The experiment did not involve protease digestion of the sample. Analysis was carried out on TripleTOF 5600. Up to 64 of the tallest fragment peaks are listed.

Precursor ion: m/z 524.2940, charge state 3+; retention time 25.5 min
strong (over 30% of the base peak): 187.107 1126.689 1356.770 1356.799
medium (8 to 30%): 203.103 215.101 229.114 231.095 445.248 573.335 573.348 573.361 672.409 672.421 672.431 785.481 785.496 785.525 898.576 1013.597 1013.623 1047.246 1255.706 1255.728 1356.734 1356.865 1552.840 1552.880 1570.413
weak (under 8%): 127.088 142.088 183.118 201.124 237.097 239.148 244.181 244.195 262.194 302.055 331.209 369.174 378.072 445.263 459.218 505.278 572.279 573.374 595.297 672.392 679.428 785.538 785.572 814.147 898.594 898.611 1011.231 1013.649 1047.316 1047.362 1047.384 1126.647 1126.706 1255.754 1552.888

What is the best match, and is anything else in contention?
  DVTEIDILVKNRGV, 99%

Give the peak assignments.
1356.799  y(12)
187.107  a(2)
1126.689  y(10)
231.095  internal TE
215.101  b(2)
1013.623  y(9)
785.496  y(7)
573.348  y(5)
1255.728  y(11)
203.103  internal TE-CO
898.576  y(8)
445.248  y(4)
672.421  y(6)
201.124  internal VT
1126.647  b(10)
331.209  y(3)

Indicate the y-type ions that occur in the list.
y3, y4, y5, y6, y7, y8, y9, y10, y11 and y12.

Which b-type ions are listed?
b2 and b10.

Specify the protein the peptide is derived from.
Glycoprotein integral membrane protein 1 (GINM1, Q9NU53), residues 148 to 161.

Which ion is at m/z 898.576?
m/z 898.576 is y(8): the last 8 residues (ILVKNRGV), charge 1+.